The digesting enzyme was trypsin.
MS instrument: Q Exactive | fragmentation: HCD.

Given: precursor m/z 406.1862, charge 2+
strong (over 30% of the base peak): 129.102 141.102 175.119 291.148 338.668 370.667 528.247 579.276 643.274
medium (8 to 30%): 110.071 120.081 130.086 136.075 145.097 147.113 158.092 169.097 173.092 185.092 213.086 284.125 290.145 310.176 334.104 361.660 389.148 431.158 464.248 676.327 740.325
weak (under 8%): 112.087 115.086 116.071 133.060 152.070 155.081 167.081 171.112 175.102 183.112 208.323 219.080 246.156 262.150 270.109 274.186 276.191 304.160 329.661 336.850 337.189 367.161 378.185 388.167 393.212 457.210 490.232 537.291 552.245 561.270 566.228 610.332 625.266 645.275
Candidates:
#1 APDAM[Oxidation]YK (confidence 99%)
Chemical formula: C35H54N8O12S
Calculated monoisotopic mass: 810.3582 Da
Mass error: -0.4 ppm
Share of listed intensity explained: 61%
Cleavages seen: 6 of 6
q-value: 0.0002
Measured neutral mass: 810.358 Da
Order not fixed by the main ion series: none
Marked peaks: 147.113 -> y1 | 310.176 -> y2 | 457.210 -> y3 | 528.247 -> y4 | 643.274 -> y5 | 740.325 -> y6 | 370.667 -> y6++ | 169.097 -> b2 | 284.125 -> b3 | 129.102 -> y1-H2O | 130.086 -> y1-NH3 | 393.212 -> y3-CH4SO | 464.248 -> y4-CH4SO | 579.276 -> y5-CH4SO | 625.266 -> y5-H2O | 676.327 -> y6-CH4SO | 338.668 -> y6-CH4SO++ | 361.660 -> y6-H2O++ | 141.102 -> a2 | 334.104 -> DAM[Oxidation] internal | 431.158 -> PDAM[Oxidation] internal | 136.075 -> imm Y